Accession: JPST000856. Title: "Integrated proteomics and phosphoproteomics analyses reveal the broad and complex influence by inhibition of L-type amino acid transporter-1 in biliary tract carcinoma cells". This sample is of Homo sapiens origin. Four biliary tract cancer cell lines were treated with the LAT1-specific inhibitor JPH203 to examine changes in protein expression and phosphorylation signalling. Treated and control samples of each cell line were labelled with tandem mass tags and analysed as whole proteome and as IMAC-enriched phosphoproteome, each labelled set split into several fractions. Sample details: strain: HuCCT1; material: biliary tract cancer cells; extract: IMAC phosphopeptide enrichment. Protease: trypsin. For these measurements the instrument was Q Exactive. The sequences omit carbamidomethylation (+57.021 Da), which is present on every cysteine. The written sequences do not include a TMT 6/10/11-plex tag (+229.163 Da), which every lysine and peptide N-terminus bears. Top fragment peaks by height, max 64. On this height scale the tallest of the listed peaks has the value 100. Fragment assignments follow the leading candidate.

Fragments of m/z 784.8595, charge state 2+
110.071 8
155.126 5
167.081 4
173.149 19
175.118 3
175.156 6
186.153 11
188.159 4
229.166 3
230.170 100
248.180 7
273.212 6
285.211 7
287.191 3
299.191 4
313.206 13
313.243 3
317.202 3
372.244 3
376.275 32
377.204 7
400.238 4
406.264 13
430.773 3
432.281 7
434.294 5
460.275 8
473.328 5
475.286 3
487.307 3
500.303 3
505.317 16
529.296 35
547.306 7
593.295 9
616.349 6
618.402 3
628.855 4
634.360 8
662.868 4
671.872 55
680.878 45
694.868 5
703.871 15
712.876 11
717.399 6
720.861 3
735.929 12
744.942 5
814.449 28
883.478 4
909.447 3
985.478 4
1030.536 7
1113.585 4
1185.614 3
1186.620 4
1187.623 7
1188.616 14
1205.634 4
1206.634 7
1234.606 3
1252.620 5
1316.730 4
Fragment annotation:
  230.170 cleaved tag
  376.275 y1
  377.204 b1
  460.275 b2-CH4SO
  487.307 y2-H2O
  505.317 y2
  593.295 b3-H3PO4
  616.349 y3-H2O
  634.360 y3
  717.399 y4-CH4SO
  814.449 y5-CH4SO
Best match: M(ox)FS(ph)PM(ox)EEK, fairly high
Molecular formula: C59[13C]8H108N11[15N]2O23PS2; Theoretical neutral mass: 1567.7069 Da; Precursor error: -1.6 ppm; Matched intensity: 34%; Backbone bonds with an ion: 4 of 7; Protein match: AF4/FMR2 family member 4 (AFF4, Q9UHB7); Protein's organism: Homo sapiens; Neutral mass: 1567.704 Da; Residues whose order the peaks leave open: F2-M5